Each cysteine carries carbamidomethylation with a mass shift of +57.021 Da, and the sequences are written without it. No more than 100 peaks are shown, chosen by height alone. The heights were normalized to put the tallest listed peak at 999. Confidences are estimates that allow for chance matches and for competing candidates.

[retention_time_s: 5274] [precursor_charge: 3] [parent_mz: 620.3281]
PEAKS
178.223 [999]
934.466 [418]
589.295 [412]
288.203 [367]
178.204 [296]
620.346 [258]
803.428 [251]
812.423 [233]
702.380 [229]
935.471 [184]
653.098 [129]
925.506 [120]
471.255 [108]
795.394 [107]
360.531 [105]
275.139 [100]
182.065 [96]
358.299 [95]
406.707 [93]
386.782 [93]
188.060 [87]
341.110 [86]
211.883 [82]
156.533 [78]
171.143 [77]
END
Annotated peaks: 288.20 is y2 | 589.30 is y5 | 702.38 is y6 | 803.43 is y7 | 934.47 is y8 | 471.26 is b3 | 812.42 is b7 | 925.51 is b8 | 795.39 is b7-NH3 | 935.47 is y8 isotope
Candidate sequences:
1) DLK(+114.04)AGNVLMTLEGDIR (probable)
PTMs: a diglycine remnant of ubiquitin on K3 | Elemental formula: C78H135N23O27S | Error: +0.3 ppm | Explained intensity: 48% | Protein match: Serine/threonine-protein kinase 10 (STK10, O94804) | Organism: Homo sapiens | Order taken from the database: D1-K3, A4-V7, E12-D14, I15-R16

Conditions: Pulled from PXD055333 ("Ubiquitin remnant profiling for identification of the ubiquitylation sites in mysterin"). The sample originates from Homo sapiens. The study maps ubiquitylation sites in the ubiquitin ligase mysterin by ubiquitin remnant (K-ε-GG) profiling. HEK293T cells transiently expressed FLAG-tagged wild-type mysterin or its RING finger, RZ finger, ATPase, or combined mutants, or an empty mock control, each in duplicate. Sample details: strain: HEK293T; material: cells; genotype: mysterin wild type overexpression; extract: K-ε-GG ubiquitin remnant peptide enrichment. Proteins were subjected to digestion with trypsin. Tandem mass spectra were obtained on Orbitrap Fusion Lumos by means of HCD fragmentation.